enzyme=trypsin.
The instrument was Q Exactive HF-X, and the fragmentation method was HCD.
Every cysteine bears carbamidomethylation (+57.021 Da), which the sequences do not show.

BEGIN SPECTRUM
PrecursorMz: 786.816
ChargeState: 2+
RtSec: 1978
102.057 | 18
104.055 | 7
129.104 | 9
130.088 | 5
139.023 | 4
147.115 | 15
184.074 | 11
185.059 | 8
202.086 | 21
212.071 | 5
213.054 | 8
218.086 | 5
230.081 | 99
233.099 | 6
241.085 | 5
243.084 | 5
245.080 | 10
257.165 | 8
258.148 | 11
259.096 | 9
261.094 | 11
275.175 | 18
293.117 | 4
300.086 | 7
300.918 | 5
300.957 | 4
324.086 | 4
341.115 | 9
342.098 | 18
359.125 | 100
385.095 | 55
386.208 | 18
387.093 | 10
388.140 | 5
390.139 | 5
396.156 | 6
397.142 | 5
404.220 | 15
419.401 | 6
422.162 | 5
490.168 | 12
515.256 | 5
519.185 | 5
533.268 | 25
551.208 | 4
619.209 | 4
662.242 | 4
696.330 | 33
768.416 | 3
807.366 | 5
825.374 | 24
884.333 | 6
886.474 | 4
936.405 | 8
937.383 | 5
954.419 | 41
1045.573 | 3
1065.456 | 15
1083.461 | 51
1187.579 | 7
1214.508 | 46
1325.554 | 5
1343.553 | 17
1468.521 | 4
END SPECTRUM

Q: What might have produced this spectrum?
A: NDEMEEEYEEQK (99%)

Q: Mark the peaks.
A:
102.06,immonium E
104.06,immonium M
129.10,y1-H2O
130.09,y1-NH3
147.12,y1
202.09,a2
212.07,b2-H2O
213.05,b2-NH3
230.08,b2
233.10,EM-CO internal
241.09,EE-H2O internal
243.08,EM-H2O internal
245.08,DE internal
257.17,y2-H2O
258.15,y2-NH3
259.10,EE internal
261.09,EM internal
275.18,y2
293.12,EY internal
341.12,b3-H2O
342.10,b3-NH3
359.13,b3
386.21,y3-H2O
388.14,EEE internal
390.14,EME internal
404.22,y3
422.16,EEY internal
490.17,b4
515.26,y4-H2O
519.19,EMEE internal
533.27,y4
551.21,EEEY internal
619.21,b5
696.33,y5
807.37,y6-H2O
825.37,y6
936.41,y7-H2O
937.38,y7-NH3
954.42,y7
1065.46,y8-H2O
1083.46,y8
1214.51,y9
1343.55,y10

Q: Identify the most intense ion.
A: m/z 359.125 corresponds to b3, i.e. the first 3 residues (NDE), charge 1+.

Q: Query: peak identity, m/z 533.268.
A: At m/z 533.268: y4, corresponding to the last 4 residues (EEQK), charge 1+.